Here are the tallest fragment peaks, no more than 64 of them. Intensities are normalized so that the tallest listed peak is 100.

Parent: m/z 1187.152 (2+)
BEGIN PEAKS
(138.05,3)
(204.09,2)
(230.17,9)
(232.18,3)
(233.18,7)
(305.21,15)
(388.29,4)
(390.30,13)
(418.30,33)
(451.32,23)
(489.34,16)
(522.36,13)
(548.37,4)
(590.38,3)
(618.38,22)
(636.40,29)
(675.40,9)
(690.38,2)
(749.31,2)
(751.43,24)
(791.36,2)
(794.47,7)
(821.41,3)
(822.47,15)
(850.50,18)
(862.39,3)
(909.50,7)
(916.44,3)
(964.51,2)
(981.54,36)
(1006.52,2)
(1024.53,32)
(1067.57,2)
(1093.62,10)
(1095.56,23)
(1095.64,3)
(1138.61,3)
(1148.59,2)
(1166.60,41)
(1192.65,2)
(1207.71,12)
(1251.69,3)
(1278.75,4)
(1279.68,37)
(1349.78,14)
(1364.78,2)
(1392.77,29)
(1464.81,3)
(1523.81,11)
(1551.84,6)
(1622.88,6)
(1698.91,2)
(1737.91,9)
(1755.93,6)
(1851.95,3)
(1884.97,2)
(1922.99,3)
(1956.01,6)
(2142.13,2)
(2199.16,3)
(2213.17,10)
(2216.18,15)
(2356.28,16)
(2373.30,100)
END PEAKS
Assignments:
451.32 → y1
522.36 → y2
636.40 → y3
751.43 → y4
850.50 → y5
981.54 → y6
1207.71 → y8
1278.75 → y9
1349.78 → y10
1464.81 → y11
1551.84 → y12
1698.91 → y13
1755.93 → y14
1884.97 → y15
1956.01 → y16
418.30 → b1
489.34 → b2
618.38 → b3
675.40 → b4
822.47 → b5
909.50 → b6
1024.53 → b7
1095.56 → b8
1166.60 → b9
1279.68 → b10
1392.77 → b11
1523.81 → b12
1622.88 → b13
1737.91 → b14
1851.95 → b15
1922.99 → b16
964.51 → y6-NH3
1006.52 → b7-H2O
1148.59 → b9-H2O
390.30 → a1
590.38 → a3
794.47 → a5
1067.57 → a8
1138.61 → a9
1251.69 → a10
1364.78 → a11
2373.30 → p
305.21 → whole tag
Match: (+304.21)-IAEGFSDAALIMVDNAK(+304.21) (confidence 0.99)
Modifications: a TMTpro tag on the N-terminus and a TMTpro tag on K17
Calculated monoisotopic mass: 2372.2907 Da
Intensity explained: 86%
Bond coverage: 16 of 16
Protein match: ER membrane protein complex subunit 8 (Emc8, Q5FVL2)
Taxon: Rattus norvegicus
Measured neutral mass: 2372.289 Da
Order taken from the database: none

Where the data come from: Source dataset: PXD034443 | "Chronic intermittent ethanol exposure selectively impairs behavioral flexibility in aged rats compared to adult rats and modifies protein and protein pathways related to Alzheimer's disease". Biological source: Rattus norvegicus. Sample conditions: material: hippocampus; time: aged (70 weeks old at start); tmt mix: ethanol gavage and water gavage rats; fraction: 4. Enzyme: trypsin. The instrument was Q Exactive HF.